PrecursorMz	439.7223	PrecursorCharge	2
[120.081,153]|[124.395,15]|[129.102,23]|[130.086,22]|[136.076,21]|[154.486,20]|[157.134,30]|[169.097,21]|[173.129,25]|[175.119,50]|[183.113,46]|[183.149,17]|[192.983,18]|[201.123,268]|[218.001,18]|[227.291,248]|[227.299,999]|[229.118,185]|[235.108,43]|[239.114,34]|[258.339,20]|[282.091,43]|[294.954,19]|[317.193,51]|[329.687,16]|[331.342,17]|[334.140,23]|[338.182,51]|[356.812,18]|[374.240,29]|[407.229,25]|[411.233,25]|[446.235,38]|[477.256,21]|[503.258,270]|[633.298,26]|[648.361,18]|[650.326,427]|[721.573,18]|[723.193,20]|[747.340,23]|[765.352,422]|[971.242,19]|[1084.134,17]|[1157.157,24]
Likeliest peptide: IDFGEAAR, probability 0.99
Mods: none | Theoretical neutral mass: 877.4294 Da | Intensity explained: 49% | Bonds covered: 6 of 7 | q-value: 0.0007 | Species: Homo sapiens | Order not fixed by the main ion series: none
Explained peaks:
120.081,imm(F)
175.119,y1
201.123,a2
229.118,b2
317.193,y3
334.140,int FGE
446.235,y4
503.258,y5
650.326,y6
747.340,y7-H2O
765.352,y7

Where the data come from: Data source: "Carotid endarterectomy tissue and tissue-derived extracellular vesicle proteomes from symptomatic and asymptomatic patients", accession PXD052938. Organism: Homo sapiens. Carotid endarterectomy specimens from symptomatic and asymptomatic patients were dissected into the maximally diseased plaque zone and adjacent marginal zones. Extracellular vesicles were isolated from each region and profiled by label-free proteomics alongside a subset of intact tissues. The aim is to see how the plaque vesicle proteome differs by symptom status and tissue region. Protease for the digest: trypsin. Instrument used: Orbitrap Exploris 480. Fragmentation used: HCD.